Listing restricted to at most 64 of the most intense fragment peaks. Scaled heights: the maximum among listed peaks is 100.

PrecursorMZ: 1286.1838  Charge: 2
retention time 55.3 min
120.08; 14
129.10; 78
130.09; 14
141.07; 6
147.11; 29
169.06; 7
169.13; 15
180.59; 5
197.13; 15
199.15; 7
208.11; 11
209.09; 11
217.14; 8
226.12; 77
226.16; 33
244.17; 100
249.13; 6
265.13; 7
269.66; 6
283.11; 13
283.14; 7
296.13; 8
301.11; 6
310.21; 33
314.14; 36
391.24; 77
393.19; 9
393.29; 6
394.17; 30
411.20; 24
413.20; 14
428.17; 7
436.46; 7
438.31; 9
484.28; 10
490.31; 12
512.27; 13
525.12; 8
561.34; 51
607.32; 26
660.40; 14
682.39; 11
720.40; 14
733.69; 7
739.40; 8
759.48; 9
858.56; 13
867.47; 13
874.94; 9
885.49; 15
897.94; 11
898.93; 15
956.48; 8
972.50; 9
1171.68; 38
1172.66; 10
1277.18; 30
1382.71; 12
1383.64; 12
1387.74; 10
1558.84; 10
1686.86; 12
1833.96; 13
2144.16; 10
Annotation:
147.11  y1+ +K
244.17  y2+ +P
391.24  y3+ +F
490.31  y4+ +V
561.34  y5+ +A
660.40  y6+ +V
759.48  y7+ +V
858.56  y8+ +V
1171.68  y11+ +PTD
1387.74  y13+ +TN[Deamidated]
1558.84  y15+ +GN
1686.86  y16+ +Q
1833.96  y17+ +F
301.11  b3+ +EGN
885.49  b8+
956.48  b18++
129.10  y1-H2O+
130.09  y1-NH3+
226.16  y2-H2O+
169.06  b2-H2O+
283.11  b3-H2O+
411.20  b4-H2O+
607.32  b6-H2O+
720.40  b7-H2O+
867.47  b8-H2O+
1383.64  b13-NH3+
897.94  b17-H2O++
1277.18  precursor-H2O++
169.13  int. PV-CO
197.13  int. PV
199.15  int. VV
296.13  int. TN[Deamidated]P-H2O
310.21  int. PVL
314.14  int. TN[Deamidated]P
413.20  int. PTDV
438.31  int. KPVL
512.27  int. PTDVV
120.08  imm(F)
Possible peptides:
- EGNKPVLFQGNTN[Deamidated]PTDVVVAVFPK (leaning, 75%)
- EGNKPVLFQGN[Deamidated]TNPTDVVVAVFPK (doubtful, 20%)
Protein match: Neuropilin-1 (NRP1, O14786)
Residues: 374-397
Measured neutral mass: 2570.353 Da

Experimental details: Sampled organism(s): Homo sapiens. Protein digestion was performed with trypsin. Which fragmentation method? HCD.